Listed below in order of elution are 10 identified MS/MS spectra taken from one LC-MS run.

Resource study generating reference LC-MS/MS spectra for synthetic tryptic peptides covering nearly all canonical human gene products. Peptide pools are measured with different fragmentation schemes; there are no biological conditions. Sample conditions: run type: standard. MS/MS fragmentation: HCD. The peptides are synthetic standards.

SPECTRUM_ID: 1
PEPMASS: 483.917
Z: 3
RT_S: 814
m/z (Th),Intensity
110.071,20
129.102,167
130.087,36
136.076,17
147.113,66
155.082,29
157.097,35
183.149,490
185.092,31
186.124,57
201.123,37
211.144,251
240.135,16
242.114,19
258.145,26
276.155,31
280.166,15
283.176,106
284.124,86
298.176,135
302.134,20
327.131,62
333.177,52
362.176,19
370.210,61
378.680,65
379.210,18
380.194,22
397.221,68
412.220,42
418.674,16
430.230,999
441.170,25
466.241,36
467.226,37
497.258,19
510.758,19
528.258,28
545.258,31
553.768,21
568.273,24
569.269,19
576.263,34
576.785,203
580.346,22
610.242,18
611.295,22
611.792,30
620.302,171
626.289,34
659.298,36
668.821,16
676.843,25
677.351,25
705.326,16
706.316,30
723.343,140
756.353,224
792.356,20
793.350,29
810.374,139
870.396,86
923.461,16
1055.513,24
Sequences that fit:
#1 PLSPGKNPNDPGEK (prob. 99%)
Peak identities: {"y1": 147.113, "y2": 276.155, "y3": 333.177, "y4": 430.230, "y5": 545.258, "y6": 659.298, "y7": 756.353, "y7²⁺": 378.680, "y8": 870.396, "y10": 1055.513, "y10²⁺": 528.258, "y11²⁺": 576.785, "y12²⁺": 620.302, "y13²⁺": 676.843, "b2": 211.144, "b3": 298.176, "b6": 580.346, "b10²⁺": 510.758, "y1-H2O": 129.102, "y1-NH3": 130.087, "y2-H2O": 258.145, "y4-H2O": 412.220, "y11-NH3²⁺": 568.273, "y12-H2O²⁺": 611.295, "y12-NH3²⁺": 611.792, "b3-H2O": 280.166, "a2": 183.149, "int(PG)": 155.082, "int(SP-CO)": 157.097, "int(SP)": 185.092, "int(GK)": 186.124, "int(LS)": 201.123, "int(SPG)": 242.114, "int(PGK)": 283.176, "int(PGE)": 284.124, "int(PND)": 327.131, "int(SPGK)": 370.210, "int(PGKN)": 397.221, "int(NPND)": 441.170, "int(PNDPGE)": 610.242, "y13²⁺ isotope": 677.351}

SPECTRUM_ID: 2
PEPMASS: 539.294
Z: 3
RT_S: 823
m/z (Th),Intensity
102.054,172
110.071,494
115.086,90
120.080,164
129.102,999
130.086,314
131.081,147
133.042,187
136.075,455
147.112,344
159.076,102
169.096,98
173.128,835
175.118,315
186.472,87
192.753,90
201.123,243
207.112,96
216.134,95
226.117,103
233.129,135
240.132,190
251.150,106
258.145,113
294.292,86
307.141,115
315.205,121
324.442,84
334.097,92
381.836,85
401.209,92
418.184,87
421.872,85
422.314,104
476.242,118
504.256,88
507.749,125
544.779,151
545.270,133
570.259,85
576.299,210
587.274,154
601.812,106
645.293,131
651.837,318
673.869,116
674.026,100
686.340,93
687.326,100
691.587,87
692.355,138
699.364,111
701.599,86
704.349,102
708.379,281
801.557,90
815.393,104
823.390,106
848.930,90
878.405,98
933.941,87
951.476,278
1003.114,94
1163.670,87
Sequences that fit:
#1 SLLTLHHRTHSGEK (prob. 90%)
Peak identities: {"y1": 147.112, "y8": 951.476, "y8²⁺": 476.242, "y11²⁺": 651.837, "y12²⁺": 708.379, "b2": 201.123, "y1-H2O": 129.102, "y1-NH3": 130.086, "y2-H2O": 258.145, "a2": 173.128, "E immonium": 102.054, "H immonium": 110.071}

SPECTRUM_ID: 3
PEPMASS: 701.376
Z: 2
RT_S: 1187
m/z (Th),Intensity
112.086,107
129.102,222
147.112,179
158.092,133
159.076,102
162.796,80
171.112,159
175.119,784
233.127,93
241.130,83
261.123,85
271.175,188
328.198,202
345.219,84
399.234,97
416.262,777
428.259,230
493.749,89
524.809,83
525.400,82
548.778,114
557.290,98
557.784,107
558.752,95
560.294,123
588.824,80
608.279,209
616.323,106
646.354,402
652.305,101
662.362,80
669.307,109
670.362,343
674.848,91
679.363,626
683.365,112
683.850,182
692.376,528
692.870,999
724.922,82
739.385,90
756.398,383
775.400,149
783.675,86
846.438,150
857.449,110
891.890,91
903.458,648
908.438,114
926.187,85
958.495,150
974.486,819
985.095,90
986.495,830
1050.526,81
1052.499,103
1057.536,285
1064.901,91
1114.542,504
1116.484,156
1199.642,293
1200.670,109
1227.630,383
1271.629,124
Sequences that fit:
#1 LGTRAGAETEAGLR (prob. 99%)
Peak identities: {"y1": 175.119, "y3": 345.219, "y4": 416.262, "y6": 646.354, "y7": 775.400, "y8": 846.438, "y9": 903.458, "y10": 974.486, "y12²⁺": 616.323, "b2": 171.112, "b4": 428.259, "b8": 756.398, "b9": 857.449, "b10": 986.495, "b10²⁺": 493.749, "b11": 1057.536, "b12": 1114.542, "b12²⁺": 557.784, "b13": 1227.630, "y1-NH3": 158.092, "y2-NH3": 271.175, "y3-NH3": 328.198, "y4-NH3": 399.234, "y11-NH3²⁺": 557.290, "y13-NH3": 1271.629, "b8-NH3": 739.385, "b12-H2O²⁺": 548.778, "a10": 958.495, "a13": 1199.642, "parent-H2O²⁺": 692.376, "parent-NH3²⁺": 692.870, "int(GT)": 159.076, "R-NH3 immonium": 112.086}

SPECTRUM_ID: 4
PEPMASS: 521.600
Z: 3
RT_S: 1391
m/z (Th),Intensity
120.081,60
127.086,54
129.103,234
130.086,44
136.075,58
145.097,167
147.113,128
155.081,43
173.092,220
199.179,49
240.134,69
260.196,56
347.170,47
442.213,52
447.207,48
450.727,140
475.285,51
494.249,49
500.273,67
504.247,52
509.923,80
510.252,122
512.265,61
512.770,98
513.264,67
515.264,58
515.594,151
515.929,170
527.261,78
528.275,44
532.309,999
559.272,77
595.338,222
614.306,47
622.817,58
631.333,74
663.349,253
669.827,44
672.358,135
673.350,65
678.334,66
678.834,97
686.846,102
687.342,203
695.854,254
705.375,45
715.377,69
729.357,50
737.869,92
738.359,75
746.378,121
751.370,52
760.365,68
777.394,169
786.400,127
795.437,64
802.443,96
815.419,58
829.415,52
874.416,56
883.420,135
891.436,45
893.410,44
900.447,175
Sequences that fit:
#1 ATEKEINNMGNTLK (prob. 99%)
Peak identities: {"y1": 147.113, "y2": 260.196, "y4": 475.285, "y5": 532.309, "y6": 663.349, "y7": 777.394, "y8": 891.436, "y11²⁺": 631.333, "y12²⁺": 695.854, "y13²⁺": 746.378, "b2": 173.092, "b5": 559.272, "b6": 672.358, "b7": 786.400, "b8": 900.447, "b8²⁺": 450.727, "y1-H2O": 129.103, "y1-NH3": 130.086, "y7-NH3": 760.365, "y8-NH3": 874.416, "y9-NH3²⁺": 494.249, "y11-NH3²⁺": 622.817, "y12-H2O²⁺": 686.846, "y12-NH3²⁺": 687.342, "y13-NH3²⁺": 737.869, "b2-H2O": 155.081, "b8-NH3": 883.420, "b8-NH3²⁺": 442.213, "a2": 145.097, "parent-H2O³⁺": 515.594, "parent-NH3³⁺": 515.929, "int(EKEI)": 500.273}

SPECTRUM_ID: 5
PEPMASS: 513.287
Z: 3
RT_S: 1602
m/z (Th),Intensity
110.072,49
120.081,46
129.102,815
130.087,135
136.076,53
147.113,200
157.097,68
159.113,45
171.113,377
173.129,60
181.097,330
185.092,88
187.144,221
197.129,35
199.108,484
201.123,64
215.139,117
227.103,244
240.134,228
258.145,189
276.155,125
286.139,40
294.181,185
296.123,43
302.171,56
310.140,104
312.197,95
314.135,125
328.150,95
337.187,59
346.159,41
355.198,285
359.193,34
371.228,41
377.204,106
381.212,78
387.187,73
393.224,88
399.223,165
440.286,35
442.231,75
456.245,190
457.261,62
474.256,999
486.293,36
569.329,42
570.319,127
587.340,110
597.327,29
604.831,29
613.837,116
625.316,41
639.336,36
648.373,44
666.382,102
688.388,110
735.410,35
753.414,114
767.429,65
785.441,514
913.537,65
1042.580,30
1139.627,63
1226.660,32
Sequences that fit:
#1 PTISPEKPTIPTEK (prob. 99%)
Peak identities: {"y1": 147.113, "y2": 276.155, "y3": 377.204, "y4": 474.256, "y5": 587.340, "y6": 688.388, "y7": 785.441, "y7²⁺": 393.224, "y8": 913.537, "y9": 1042.580, "y10": 1139.627, "y10²⁺": 570.319, "y11": 1226.660, "y11²⁺": 613.837, "b2": 199.108, "b4": 399.223, "b6": 625.316, "b7": 753.414, "y1-H2O": 129.102, "y1-NH3": 130.087, "y2-H2O": 258.145, "y3-H2O": 359.193, "y4-H2O": 456.245, "y5-H2O": 569.329, "y7-H2O": 767.429, "y11-H2O²⁺": 604.831, "b2-H2O": 181.097, "b3-H2O": 294.181, "b4-H2O": 381.212, "b7-H2O": 735.410, "a2": 171.113, "a4": 371.228, "a6": 597.327, "int(SP-CO)": 157.097, "int(IS-CO)": 173.129, "int(SP)": 185.092, "int(TI-CO)": 187.144, "int(TI-H2O)": 197.129, "int(IS)": 201.123, "int(TI)": 215.139, "int(PE)": 227.103, "int(SPE-H2O)": 296.123, "int(TIS)": 302.171, "int(PTE-H2O)": 310.140, "int(SPE)": 314.135, "int(PTE)": 328.150, "int(PEK-H2O)": 337.187, "int(PEK)": 355.198, "int(KPTI)": 440.286, "int(SPEK)": 442.231, "int(PTIPTE)": 639.336, "int(PEKPTI)": 666.382}

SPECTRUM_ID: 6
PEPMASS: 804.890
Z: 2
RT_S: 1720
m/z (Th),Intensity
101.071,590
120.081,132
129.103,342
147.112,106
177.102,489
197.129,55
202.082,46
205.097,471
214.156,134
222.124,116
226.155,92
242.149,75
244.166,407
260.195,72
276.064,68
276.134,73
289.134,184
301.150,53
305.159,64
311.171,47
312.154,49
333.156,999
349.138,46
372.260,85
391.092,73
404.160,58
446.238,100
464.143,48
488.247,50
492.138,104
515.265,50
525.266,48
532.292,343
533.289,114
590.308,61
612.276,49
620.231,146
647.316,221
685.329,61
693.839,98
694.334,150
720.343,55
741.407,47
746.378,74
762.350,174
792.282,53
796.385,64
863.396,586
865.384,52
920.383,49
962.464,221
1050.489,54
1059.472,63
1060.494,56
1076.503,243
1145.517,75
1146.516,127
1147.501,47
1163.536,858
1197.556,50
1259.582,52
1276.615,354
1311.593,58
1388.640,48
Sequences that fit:
#1 GFQISNVTDDC[+57.0215]KPK (prob. 99%)
Peak identities: {"y1": 147.112, "y2": 244.166, "y3": 372.260, "y4": 532.292, "y6": 762.350, "y7": 863.396, "y9": 1076.503, "y10": 1163.536, "y11": 1276.615, "b2": 205.097, "b3": 333.156, "b4": 446.238, "b6": 647.316, "b7": 746.378, "b9": 962.464, "y1-H2O": 129.103, "y2-H2O": 226.155, "y10-H2O": 1145.517, "y10-NH3": 1146.516, "y11-NH3": 1259.582, "y12-H2O²⁺": 693.839, "y12-NH3²⁺": 694.334, "b5-H2O": 515.265, "b10-H2O": 1059.472, "a2": 177.102, "a3": 305.159, "parent-NH3²⁺": 796.385, "int(SN)": 202.082, "int(QI-CO)": 214.156, "int(QI)": 242.149, "int(DC[+57.0215])": 276.064, "int(FQ)": 276.134, "int(C[+57.0215]K)": 289.134, "int(SNV)": 301.150, "int(DDC[+57.0215])": 391.092, "int(DC[+57.0215]K)": 404.160, "int(TDDC[+57.0215])": 492.138, "Q immonium": 101.071, "F immonium": 120.081}

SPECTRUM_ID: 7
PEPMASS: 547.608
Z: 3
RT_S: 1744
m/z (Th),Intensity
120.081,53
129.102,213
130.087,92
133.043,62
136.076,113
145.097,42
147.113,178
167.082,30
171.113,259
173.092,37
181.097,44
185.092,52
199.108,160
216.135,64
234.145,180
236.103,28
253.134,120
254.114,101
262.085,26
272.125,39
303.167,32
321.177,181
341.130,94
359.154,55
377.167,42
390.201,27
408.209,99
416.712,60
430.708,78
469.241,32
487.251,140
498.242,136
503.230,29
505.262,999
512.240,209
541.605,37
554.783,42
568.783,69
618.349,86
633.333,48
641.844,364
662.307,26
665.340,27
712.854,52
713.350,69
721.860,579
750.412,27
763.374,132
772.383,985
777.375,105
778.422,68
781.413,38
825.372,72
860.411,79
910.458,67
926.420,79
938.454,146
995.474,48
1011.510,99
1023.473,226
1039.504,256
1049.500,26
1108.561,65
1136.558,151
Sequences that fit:
#1 PTC[+57.0215]PRTFYIPSSSK (prob. 99%)
Peak identities: {"y1": 147.113, "y2": 234.145, "y3": 321.177, "y4": 408.209, "y5": 505.262, "y5²⁺": 253.134, "y6": 618.349, "y7": 781.413, "y11²⁺": 641.844, "y12²⁺": 721.860, "y13²⁺": 772.383, "b2": 199.108, "b7": 860.411, "b7²⁺": 430.708, "b8": 1023.473, "b8²⁺": 512.240, "b9": 1136.558, "b9²⁺": 568.783, "y1-H2O": 129.102, "y1-NH3": 130.087, "y2-H2O": 216.135, "y3-H2O": 303.167, "y4-H2O": 390.201, "y5-H2O": 487.251, "y9-H2O": 1011.510, "y11-NH3²⁺": 633.333, "y12-H2O²⁺": 712.854, "y13-H2O²⁺": 763.374, "b2-H2O": 181.097, "b3-H2O": 341.130, "b8-H2O²⁺": 503.230, "a2": 171.113, "a8": 995.474, "a9": 1108.561, "parent-H2O³⁺": 541.605, "int(PS-H2O)": 167.082, "int(PS)": 185.092, "int(PSS-H2O)": 254.114, "int(TC[+57.0215])": 262.085, "int(PSS)": 272.125, "int(PSSS)": 359.154, "int(PRTFY)": 665.340, "int(PRTFYI)": 778.422, "F immonium": 120.081, "C(cam) immonium": 133.043, "Y immonium": 136.076, "y12-H2O²⁺ isotope": 713.350}

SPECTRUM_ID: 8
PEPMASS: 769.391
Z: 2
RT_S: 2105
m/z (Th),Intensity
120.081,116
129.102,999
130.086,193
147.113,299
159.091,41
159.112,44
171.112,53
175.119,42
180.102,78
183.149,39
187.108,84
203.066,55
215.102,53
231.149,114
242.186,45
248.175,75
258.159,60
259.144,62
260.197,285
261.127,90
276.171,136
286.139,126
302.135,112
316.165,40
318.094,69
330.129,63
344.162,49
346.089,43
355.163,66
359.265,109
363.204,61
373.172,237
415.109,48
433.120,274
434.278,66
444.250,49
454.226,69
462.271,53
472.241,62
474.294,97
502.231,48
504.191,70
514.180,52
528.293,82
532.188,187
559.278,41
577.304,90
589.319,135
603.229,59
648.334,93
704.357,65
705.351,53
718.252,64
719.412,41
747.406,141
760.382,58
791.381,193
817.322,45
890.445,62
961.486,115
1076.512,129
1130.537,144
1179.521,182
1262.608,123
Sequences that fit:
#1 KFSVDAVSDDDVLK (prob. 99%)
Peak identities: {"y1": 147.113, "y2": 260.197, "y3": 359.265, "y4": 474.294, "y5": 589.319, "y7": 791.381, "y8": 890.445, "y9": 961.486, "y10": 1076.512, "y12": 1262.608, "y13²⁺": 705.351, "b2": 276.171, "b3": 363.204, "b4": 462.271, "b5": 577.304, "b6": 648.334, "b7": 747.406, "b11": 1179.521, "y1-H2O": 129.102, "y1-NH3": 130.086, "y2-H2O": 242.186, "y9-H2O²⁺": 472.241, "b2-H2O": 258.159, "b2-NH3": 259.144, "a2": 248.175, "a4": 434.278, "a7": 719.412, "parent-H2O²⁺": 760.382, "int(SV-CO)": 159.112, "int(AV)": 171.112, "int(SV)": 187.108, "int(SD)": 203.066, "int(VD)": 215.102, "int(VDA)": 286.139, "int(SVD)": 302.135, "int(SDD)": 318.094, "int(DDV)": 330.129, "int(DDD)": 346.089, "int(SVDA)": 373.172, "int(SDDD)": 433.120, "F immonium": 120.081}

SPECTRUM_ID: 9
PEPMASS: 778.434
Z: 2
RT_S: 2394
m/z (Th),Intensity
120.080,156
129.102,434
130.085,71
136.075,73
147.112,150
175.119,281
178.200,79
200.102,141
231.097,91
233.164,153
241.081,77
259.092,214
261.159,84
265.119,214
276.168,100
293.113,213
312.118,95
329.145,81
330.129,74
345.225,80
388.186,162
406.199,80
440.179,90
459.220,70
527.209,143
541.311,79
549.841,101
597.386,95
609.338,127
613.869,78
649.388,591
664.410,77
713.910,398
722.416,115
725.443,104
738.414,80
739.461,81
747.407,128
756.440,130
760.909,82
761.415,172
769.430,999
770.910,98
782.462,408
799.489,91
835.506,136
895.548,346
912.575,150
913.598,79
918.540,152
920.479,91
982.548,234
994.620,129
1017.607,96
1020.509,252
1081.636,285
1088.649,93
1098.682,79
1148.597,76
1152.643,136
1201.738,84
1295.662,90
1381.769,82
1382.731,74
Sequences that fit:
#1 EEAQSVLGQLRLGR (prob. 99%)
Peak identities: {"y1": 175.119, "y3": 345.225, "y7": 799.489, "y8": 912.575, "y10": 1098.682, "y10²⁺": 549.841, "y11²⁺": 613.869, "y12²⁺": 649.388, "y13²⁺": 713.910, "b2": 259.092, "b3": 330.129, "y5-NH3": 597.386, "y6-NH3": 725.443, "y7-NH3": 782.462, "y8-NH3": 895.548, "y9-NH3": 994.620, "b2-H2O": 241.081, "b3-H2O": 312.118, "b4-H2O": 440.179, "b5-H2O": 527.209, "a2": 231.097, "parent-H2O²⁺": 769.430, "int(AQ)": 200.102, "int(EAQ)": 329.145}

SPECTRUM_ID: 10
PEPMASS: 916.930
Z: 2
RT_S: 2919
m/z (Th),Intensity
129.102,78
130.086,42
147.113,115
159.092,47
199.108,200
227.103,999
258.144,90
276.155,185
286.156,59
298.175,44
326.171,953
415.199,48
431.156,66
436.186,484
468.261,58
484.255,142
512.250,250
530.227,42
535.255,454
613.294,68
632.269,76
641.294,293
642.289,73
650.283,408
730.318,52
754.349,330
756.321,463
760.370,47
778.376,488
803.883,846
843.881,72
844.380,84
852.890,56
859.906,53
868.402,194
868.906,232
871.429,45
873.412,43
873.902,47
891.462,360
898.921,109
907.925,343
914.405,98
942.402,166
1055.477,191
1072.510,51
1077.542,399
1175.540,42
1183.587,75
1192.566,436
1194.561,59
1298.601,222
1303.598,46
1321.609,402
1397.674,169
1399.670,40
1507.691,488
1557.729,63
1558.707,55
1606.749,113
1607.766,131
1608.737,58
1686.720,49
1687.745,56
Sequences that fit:
#1 PEVWEDWLKDVC[+57.0215]EK (prob. 99%)
Peak identities: {"y1": 147.113, "y2": 276.155, "y3": 436.186, "y4": 535.255, "y5": 650.283, "y6": 778.376, "y7": 891.462, "y8": 1077.542, "y9": 1192.566, "y10": 1321.609, "y11": 1507.691, "y11²⁺": 754.349, "y12": 1606.749, "y12²⁺": 803.883, "y13²⁺": 868.402, "b2": 227.103, "b3": 326.171, "b4": 512.250, "b5": 641.294, "b6": 756.321, "b7": 942.402, "b8": 1055.477, "b9": 1183.587, "b10": 1298.601, "b11": 1397.674, "b13²⁺": 843.881, "y1-H2O": 129.102, "y1-NH3": 130.086, "y2-H2O": 258.144, "y5-H2O": 632.269, "y6-H2O": 760.370, "y9-NH3": 1175.540, "y10-H2O": 1303.598, "a2": 199.108, "a3": 298.175, "a4": 484.255, "a5": 613.294, "a7": 914.405, "parent-H2O²⁺": 907.925, "int(VW)": 286.156, "int(EVW)": 415.199, "int(WED)": 431.156, "int(VWED)": 530.227, "W immonium": 159.092, "b13²⁺ isotope": 844.380, "y13²⁺ isotope": 868.906, "y12 isotope": 1607.766}